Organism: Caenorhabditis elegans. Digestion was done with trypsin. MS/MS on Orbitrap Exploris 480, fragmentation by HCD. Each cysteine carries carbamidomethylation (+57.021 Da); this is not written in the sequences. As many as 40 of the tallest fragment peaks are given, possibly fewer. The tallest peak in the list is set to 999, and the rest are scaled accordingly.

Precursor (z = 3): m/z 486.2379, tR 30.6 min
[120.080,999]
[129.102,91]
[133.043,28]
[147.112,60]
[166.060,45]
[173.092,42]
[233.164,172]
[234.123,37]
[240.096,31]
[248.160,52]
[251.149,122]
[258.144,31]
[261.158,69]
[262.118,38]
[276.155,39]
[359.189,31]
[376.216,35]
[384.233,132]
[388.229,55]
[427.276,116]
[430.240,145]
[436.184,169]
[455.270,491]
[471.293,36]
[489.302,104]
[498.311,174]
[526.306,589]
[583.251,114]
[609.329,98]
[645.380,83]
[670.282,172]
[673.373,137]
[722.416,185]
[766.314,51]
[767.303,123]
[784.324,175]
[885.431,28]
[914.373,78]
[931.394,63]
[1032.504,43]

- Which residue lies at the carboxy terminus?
  Lysine, symbol K.

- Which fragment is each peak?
  y1 +K 147.112, y2 +E 276.155, y3 +C 436.184, y4 +F 583.251, y5 +S 670.282, y6 +N 784.324, y7 +F 931.394, b3 +RLN 384.233, b4 +A 455.270, b5 +A 526.306, b6 +F 673.373, y1-H2O 129.102, y2-H2O 258.144, y6-H2O 766.314, y6-NH3 767.303, y7-NH3 914.373, a4 427.276, a5 498.311, a6 645.380, internal FN-CO 234.123, internal FN 262.118, Imm-F 120.080, Imm-C(cam) 133.043

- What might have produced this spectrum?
  RLNAAFNSFCEK (confidence 0.99)

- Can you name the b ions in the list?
  b3, b4, b5 and b6.

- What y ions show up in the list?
  y1, y2, y3, y4, y5, y6 and y7.

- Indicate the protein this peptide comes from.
  FACT complex subunit spt-16 (spt-16, Q9N5R9), residues 775 to 786.

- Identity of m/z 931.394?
  The peak at m/z 931.394 is the ion y7, which here means the last 7 residues (FNSFCEK), charge 1+.